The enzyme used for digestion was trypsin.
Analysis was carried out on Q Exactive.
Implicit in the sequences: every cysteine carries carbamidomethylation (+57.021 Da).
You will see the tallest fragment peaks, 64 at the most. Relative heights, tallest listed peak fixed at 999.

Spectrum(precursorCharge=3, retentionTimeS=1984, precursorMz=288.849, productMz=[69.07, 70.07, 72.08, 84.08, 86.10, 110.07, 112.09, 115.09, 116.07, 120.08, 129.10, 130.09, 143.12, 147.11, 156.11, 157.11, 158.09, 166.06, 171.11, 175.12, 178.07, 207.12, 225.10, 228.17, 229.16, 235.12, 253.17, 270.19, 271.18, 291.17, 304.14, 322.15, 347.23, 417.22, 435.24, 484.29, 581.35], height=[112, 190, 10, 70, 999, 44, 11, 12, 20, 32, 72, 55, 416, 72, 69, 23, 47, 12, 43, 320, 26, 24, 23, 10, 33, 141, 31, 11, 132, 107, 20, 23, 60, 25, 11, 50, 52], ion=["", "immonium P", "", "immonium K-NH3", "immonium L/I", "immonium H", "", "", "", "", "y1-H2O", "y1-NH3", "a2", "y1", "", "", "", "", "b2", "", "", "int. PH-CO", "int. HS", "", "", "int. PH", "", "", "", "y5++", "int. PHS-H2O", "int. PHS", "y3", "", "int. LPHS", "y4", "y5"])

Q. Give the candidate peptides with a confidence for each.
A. IGLPHSIK 0.99